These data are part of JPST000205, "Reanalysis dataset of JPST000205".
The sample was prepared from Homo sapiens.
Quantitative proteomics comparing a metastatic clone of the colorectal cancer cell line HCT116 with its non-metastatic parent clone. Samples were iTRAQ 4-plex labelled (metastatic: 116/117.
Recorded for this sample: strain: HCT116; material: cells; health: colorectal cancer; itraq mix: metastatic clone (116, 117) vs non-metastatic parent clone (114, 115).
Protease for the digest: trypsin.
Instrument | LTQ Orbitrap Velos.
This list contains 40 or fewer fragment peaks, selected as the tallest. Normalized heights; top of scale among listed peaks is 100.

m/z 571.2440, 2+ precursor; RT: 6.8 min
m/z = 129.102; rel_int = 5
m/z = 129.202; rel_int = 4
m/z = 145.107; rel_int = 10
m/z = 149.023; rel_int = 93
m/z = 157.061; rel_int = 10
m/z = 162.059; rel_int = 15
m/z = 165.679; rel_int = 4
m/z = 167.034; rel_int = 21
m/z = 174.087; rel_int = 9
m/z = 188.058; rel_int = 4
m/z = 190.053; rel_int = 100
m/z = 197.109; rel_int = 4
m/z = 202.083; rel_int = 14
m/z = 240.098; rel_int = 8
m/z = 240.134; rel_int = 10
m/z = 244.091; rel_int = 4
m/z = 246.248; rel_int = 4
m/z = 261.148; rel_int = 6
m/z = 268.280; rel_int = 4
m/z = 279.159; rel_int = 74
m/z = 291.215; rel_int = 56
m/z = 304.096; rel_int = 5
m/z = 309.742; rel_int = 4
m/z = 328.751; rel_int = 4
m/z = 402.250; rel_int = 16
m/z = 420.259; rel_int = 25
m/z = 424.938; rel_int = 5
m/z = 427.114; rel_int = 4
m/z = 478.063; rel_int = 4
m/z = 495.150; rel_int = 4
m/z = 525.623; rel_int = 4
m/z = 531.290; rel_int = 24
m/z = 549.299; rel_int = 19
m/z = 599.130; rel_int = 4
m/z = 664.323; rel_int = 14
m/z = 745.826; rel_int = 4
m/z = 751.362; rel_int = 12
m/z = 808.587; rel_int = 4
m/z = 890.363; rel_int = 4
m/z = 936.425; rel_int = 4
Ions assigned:
| m/z | ion |
|---|---|
| 291.215 | y1 +K[+144.1021] |
| 420.259 | y2 +E |
| 549.299 | y3 +E |
| 664.323 | y4 +D |
| 751.362 | y5 +S |
| 190.053 | b1 +[+42.0106]-M[+15.9949] |
| 304.096 | b2 +N |
| 402.250 | y2-H2O |
| 531.290 | y3-H2O |
| 240.098 | b2-CH4SO |
| 162.059 | a1 |
| 174.087 | int NS-CO |
| 202.083 | int NS |
Suggested sequence: [+42.0106]-M[+15.9949]NSSDEEK[+144.1021]
Confidence: 99%
Mods: acetylation on the N-terminus, oxidation on M1 and an iTRAQ 4-plex tag on K8 | Bonds covered: 7 of 7 | Neutral mass: 1140.473 Da